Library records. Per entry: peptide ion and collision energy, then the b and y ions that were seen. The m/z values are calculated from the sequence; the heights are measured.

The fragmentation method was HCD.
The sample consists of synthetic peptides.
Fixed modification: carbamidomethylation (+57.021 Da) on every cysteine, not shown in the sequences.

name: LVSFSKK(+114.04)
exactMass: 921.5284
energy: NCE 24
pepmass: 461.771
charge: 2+
213.160 ... 26 b_2
300.192 ... 3 b_3
355.695 ... 3 y_5²⁺
389.251 ... 1 y_2
405.229 ... 2 y_6²⁺
476.283 ... 7 y_3
623.351 ... 7 y_4
710.383 ... 100 y_5
809.452 ... 7 y_6

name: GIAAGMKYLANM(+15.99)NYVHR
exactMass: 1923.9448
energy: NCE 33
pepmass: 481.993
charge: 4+
156.593 ... 3 y_2²⁺
171.113 ... 77 b_2
175.119 ... 72 y_1
206.127 ... 3 y_3²⁺
242.150 ... 28 b_3
287.658 ... 5 y_4²⁺
312.178 ... 80 y_2
313.187 ... 12 b_4
411.246 ... 100 y_3
418.198 ... 5 y_6²⁺
475.219 ... 13 y_7²⁺
510.738 ... 14 y_8²⁺
574.310 ... 65 y_4
584.285 ... 11 b_16³⁺
648.811 ... 3 y_10²⁺
688.353 ... 69 y_5
712.859 ... 5 y_11²⁺
792.407 ... 4 b_8
806.890 ... 9 y_13²⁺
807.394 ... 17 b_15²⁺
835.388 ... 15 y_6
842.408 ... 4 y_14²⁺
949.431 ... 10 y_7
1020.468 ... 13 y_8
1133.552 ... 4 y_9

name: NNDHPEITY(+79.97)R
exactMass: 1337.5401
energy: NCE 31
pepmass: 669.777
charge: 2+
175.119 ... 7 y_1
229.093 ... 4 b_2
344.120 ... 6 b_3
418.149 ... 1 y_2
429.691 ... 6 y_6²⁺
481.179 ... 23 b_4
498.221 ... 19 y_7²⁺
519.196 ... 6 y_3
555.734 ... 7 y_8²⁺
612.756 ... 8 y_9²⁺
632.280 ... 9 y_4
707.274 ... 1 b_6
761.323 ... 5 y_5
858.376 ... 100 y_6
995.435 ... 7 y_7
1110.462 ... 6 y_8

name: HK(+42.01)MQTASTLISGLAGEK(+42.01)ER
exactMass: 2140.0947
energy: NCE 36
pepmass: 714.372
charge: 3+
175.119 ... 38 y_1
304.162 ... 5 y_2
308.172 ... 18 b_2
334.663 ... 15 b_5²⁺
370.181 ... 14 b_6²⁺
474.267 ... 14 y_3
567.271 ... 6 b_4
603.310 ... 5 y_4
660.331 ... 100 y_5
668.318 ... 15 b_5
731.368 ... 61 y_6
739.356 ... 34 b_6
826.388 ... 6 b_7
844.452 ... 15 y_7
901.474 ... 61 y_8
927.435 ... 28 b_8
988.506 ... 97 y_9
1040.519 ... 24 b_9
1101.590 ... 28 y_10

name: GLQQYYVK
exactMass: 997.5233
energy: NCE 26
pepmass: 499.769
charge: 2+
147.113 ... 25 y_1
171.113 ... 37 b_2
246.181 ... 22 y_2
299.171 ... 13 b_3
409.245 ... 22 y_3
414.716 ... 29 y_6²⁺
427.230 ... 2 b_4
471.258 ... 7 y_7²⁺
572.308 ... 30 y_4
590.293 ... 3 b_5
700.366 ... 57 y_5
753.357 ... 3 b_6
828.425 ... 100 y_6
852.425 ... 4 b_7

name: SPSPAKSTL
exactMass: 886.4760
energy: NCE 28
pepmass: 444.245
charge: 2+
132.102 ... 12 y_1
185.092 ... 79 b_2
233.150 ... 4 y_2
272.124 ... 23 b_3
308.687 ... 42 y_6²⁺
320.182 ... 1 y_3
352.203 ... 19 y_7²⁺
378.698 ... 3 b_8²⁺
400.729 ... 49 y_8²⁺
440.214 ... 2 b_5
448.277 ... 11 y_4
519.314 ... 16 y_5
568.309 ... 3 b_6
616.366 ... 100 y_6
655.341 ... 3 b_7
703.398 ... 62 y_7
756.389 ... 7 b_8
800.451 ... 3 y_8

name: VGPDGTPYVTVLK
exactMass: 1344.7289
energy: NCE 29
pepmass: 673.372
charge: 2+
147.113 ... 7 y_1
157.097 ... 3 b_2
260.197 ... 10 y_2
359.265 ... 4 y_3
369.177 ... 6 b_4
410.252 ... 2 y_7²⁺
426.198 ... 2 b_5
460.313 ... 12 y_4
527.246 ... 4 b_6
559.381 ... 4 y_5
595.327 ... 65 y_11²⁺
623.838 ... 21 y_12²⁺
722.445 ... 3 y_6
819.497 ... 100 y_7
886.430 ... 1 b_9
920.545 ... 10 y_8
977.567 ... 25 y_9
1092.594 ... 22 y_10
1189.646 ... 5 y_11
1246.668 ... 7 y_12

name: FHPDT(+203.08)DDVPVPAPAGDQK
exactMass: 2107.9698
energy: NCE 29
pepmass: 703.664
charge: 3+
275.171 ... 6 y_2
285.135 ... 25 b_2
308.158 ... 10 y_6²⁺
392.203 ... 33 y_8²⁺
447.220 ... 3 y_4
490.264 ... 4 y_10²⁺
518.257 ... 1 y_5
615.310 ... 39 y_6
686.347 ... 5 y_7
783.400 ... 100 y_8
882.468 ... 3 y_9
979.521 ... 27 y_10
1078.589 ... 3 y_11
1130.464 ... 9 b_8
1193.616 ... 1 y_12
1326.585 ... 3 b_10

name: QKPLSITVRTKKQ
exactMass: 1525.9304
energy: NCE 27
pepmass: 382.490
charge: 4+
147.076 ... 18 y_1
275.171 ... 7 y_2
287.515 ... 2 y_7³⁺
325.210 ... 3 y_8³⁺
330.711 ... 1 y_5²⁺
354.214 ... 2 b_3
380.245 ... 8 y_6²⁺
418.263 ... 2 b_11³⁺
424.266 ... 11 y_11³⁺
430.769 ... 100 y_7²⁺
460.961 ... 2 b_12³⁺
466.965 ... 3 y_12³⁺
467.298 ... 3 b_4
487.311 ... 36 y_8²⁺
504.314 ... 9 y_4
530.827 ... 49 y_9²⁺
554.330 ... 3 b_5
587.369 ... 11 y_10²⁺
626.890 ... 4 b_11²⁺
635.896 ... 27 y_11²⁺
660.415 ... 2 y_5
759.484 ... 3 y_6
860.531 ... 7 y_7
1060.647 ... 5 y_9

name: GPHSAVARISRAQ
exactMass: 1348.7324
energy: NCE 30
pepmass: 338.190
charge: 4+
147.076 ... 4 y_1
155.081 ... 1 b_2
218.114 ... 2 y_2
292.140 ... 5 b_3
365.720 ... 4 y_6²⁺
379.172 ... 3 b_4
399.227 ... 18 y_11³⁺
401.238 ... 100 y_7²⁺
431.578 ... 3 y_12³⁺
450.210 ... 5 b_5
450.772 ... 49 y_8²⁺
461.247 ... 7 y_4
486.291 ... 13 y_9²⁺
529.807 ... 38 y_10²⁺
574.331 ... 9 y_5
598.336 ... 15 y_11²⁺

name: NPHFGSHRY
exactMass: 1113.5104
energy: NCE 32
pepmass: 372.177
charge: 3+
182.081 ... 6 y_1
238.124 ... 45 y_3²⁺
281.640 ... 15 y_4²⁺
310.151 ... 18 y_5²⁺
338.182 ... 47 y_2
383.685 ... 37 y_6²⁺
452.215 ... 44 y_7²⁺
475.241 ... 53 y_3
500.741 ... 3 y_8²⁺
562.273 ... 29 y_4
619.295 ... 100 y_5
766.363 ... 76 y_6
777.343 ... 3 b_7
903.422 ... 7 y_7

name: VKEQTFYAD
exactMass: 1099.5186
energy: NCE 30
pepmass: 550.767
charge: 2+
134.045 ... 71 y_1
205.082 ... 100 y_2
228.171 ... 12 b_2
293.663 ... 2 b_5²⁺
357.213 ... 7 b_3
367.198 ... 3 b_6²⁺
368.145 ... 18 y_3
448.729 ... 5 b_7²⁺
484.248 ... 2 b_8²⁺
485.272 ... 8 b_4
586.320 ... 11 b_5
733.388 ... 45 b_6
896.451 ... 45 b_7
967.488 ... 11 b_8
1001.457 ... 8 y_8

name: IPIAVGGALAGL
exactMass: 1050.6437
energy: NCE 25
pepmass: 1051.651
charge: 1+
211.144 ... 3 b_2
324.228 ... 3 b_3
373.245 ... 2 y_4
395.265 ... 16 b_4
494.334 ... 43 b_5
501.303 ... 1 y_6
551.355 ... 14 b_6
558.325 ... 12 y_7
608.377 ... 15 b_7
657.393 ... 18 y_8
679.414 ... 100 b_8
728.430 ... 18 y_9
792.498 ... 88 b_9
841.514 ... 2 y_10
863.535 ... 98 b_10
920.556 ... 27 b_11
938.567 ... 13 y_11